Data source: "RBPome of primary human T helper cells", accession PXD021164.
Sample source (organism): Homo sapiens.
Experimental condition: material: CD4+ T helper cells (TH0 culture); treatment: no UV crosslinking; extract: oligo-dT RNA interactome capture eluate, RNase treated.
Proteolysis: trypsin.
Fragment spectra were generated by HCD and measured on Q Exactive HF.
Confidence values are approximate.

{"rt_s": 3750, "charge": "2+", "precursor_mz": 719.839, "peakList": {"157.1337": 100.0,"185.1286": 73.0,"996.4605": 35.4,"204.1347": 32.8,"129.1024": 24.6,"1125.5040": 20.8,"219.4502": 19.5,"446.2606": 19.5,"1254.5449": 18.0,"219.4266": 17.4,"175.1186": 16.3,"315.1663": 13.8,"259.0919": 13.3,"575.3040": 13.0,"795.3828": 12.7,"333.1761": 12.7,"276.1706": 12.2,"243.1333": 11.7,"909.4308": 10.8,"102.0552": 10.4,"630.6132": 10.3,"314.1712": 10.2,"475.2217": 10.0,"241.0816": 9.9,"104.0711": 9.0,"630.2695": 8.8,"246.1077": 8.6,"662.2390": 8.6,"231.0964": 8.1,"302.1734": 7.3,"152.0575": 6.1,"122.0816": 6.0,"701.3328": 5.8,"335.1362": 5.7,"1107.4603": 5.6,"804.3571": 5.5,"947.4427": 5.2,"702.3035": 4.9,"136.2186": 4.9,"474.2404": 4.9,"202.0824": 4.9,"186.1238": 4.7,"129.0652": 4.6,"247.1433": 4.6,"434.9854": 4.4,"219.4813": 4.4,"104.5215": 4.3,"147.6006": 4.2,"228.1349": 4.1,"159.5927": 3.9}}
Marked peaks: 102.0552: immonium E; 129.1024: y1-H2O; 157.1337: a2; 185.1286: b2; 186.1238: y2-H2O; 202.0824: int(SN); 204.1347: y2; 231.0964: int(EE-CO); 241.0816: int(EE-H2O); 243.1333: int(LE); 259.0919: int(EE); 314.1712: b3; 315.1663: y3-H2O; 333.1761: y3; 446.2606: y4; 795.3828: y6; 909.4308: y7; 996.4605: y8; 1125.5040: y9; 1254.5449: y10
Peptide matches:
* ALEESNYE(+57.02)LEGK, tentative, 50%